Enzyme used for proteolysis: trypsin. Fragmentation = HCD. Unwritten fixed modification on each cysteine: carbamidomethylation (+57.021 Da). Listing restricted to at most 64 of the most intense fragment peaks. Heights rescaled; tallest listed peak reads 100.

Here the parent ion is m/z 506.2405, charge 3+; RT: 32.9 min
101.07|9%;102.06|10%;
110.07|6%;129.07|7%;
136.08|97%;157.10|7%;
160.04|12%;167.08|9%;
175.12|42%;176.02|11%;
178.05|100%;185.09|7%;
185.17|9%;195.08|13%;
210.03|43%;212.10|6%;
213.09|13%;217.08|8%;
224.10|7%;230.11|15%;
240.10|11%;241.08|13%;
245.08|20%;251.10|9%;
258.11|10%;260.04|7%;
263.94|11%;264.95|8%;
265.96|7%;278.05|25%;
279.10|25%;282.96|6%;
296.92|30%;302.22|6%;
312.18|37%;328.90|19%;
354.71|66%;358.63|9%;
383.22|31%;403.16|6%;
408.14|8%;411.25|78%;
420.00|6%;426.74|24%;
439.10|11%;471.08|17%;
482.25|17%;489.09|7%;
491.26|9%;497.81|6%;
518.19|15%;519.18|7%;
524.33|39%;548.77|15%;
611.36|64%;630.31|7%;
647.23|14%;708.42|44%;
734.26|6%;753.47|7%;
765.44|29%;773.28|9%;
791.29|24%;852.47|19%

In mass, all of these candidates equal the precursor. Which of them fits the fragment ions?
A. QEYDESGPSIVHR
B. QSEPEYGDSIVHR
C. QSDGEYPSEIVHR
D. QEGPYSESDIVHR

Chosen: A (QEYDESGPSIVHR). Tally of matched b and y ions: 15 for A, 5 for B, 4 for C and 6 for D.

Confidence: secure
Peak annotations: 101.07 [a(1)], 102.06 [Imm-E], 110.07 [Imm-H], 136.08 [Imm-Y], 157.10 [internal PS-CO], 167.08 [internal PS-H2O], 175.12 [y(1)], 185.09 [internal PS], 217.08 [internal ES], 230.11 [a(2)], 240.10 [b(2)-H2O], 241.08 [b(2)-NH3], 245.08 [internal DE], 251.10 [internal YD-CO], 258.11 [b(2)], 279.10 [internal YD], 312.18 [y(2)], 354.71 [y(6)(2+)], 383.22 [y(7)(2+)], 403.16 [b(3)-H2O], 408.14 [internal EYD], 411.25 [y(3)], 426.74 [y(8)(2+)], 482.25 [y(9)-H2O(2+)], 491.26 [y(9)(2+)], 518.19 [b(4)-H2O], 519.18 [b(4)-NH3], 524.33 [y(4)], 548.77 [y(10)(2+)], 611.36 [y(5)], 630.31 [y(11)(2+)], 647.23 [b(5)-H2O], 708.42 [y(6)], 734.26 [b(6)-H2O], 765.44 [y(7)], 791.29 [b(7)-H2O], 852.47 [y(8)]